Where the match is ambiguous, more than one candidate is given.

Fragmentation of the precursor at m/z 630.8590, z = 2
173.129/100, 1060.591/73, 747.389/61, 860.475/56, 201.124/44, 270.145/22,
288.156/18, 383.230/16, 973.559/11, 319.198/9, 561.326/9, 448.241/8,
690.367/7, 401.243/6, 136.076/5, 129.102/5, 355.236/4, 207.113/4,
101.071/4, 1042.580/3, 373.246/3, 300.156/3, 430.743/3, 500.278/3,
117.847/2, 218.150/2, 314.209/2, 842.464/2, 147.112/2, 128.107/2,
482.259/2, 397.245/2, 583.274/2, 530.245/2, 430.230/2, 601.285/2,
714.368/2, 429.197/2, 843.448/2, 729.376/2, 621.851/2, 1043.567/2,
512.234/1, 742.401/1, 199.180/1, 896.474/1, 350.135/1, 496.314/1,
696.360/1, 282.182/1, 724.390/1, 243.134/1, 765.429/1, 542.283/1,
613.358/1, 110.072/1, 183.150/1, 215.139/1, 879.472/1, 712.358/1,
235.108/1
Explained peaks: y1+ +K = 147.112, y2+ +A = 218.150, y3+ +T = 319.198, y4+ +E = 448.241, y5+ +I = 561.326, y6+ +E = 690.367, y7+ +G = 747.389, y8+ +I = 860.475, y8++ = 430.743, y9+ +I = 973.559, y10+ +S = 1060.591, b2+ +TV = 201.124, b3+ +S = 288.156, b4+ +I = 401.243, b10+ = 1043.567, y1-H2O+ = 129.102, y4-H2O+ = 430.230, y7-H2O+ = 729.376, y8-H2O+ = 842.464, y8-NH3+ = 843.448, y10-H2O+ = 1042.580, b3-H2O+ = 270.145, b4-H2O+ = 383.230, b5-H2O+ = 496.314, a2+ = 173.129, a4+ = 373.246, parent-H2O++ = 621.851, int. EI-CO = 215.139, int. EI = 243.134, int. IGE = 300.156, int. SII = 314.209, int. GEIE = 429.197
Candidate peptides:
* TVSIIGEIETAK: 99%
PTMs: none
Elemental formula: C55H97N13O20
Monoisotopic mass: 1259.6973 Da
Intensity explained: 90%
Backbone bonds with an ion: 10 of 11
Protein match: K Homology domain-containing protein (MMP0605, Q6LZL9)
Species: Methanococcus maripaludis
Neutral mass: 1259.703 Da

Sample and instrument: Organisms in this study: Nitratidesulfovibrio vulgaris str. Hildenborough and Methanococcus maripaludis S2. Experimental condition: treatment: monoculture; material: whole cells; medium: CCMA medium, anaerobic, 37 °C; time: stationary phase. The protease used was trypsin. Instrument used: Orbitrap Exploris 480. Fragmentation used: HCD.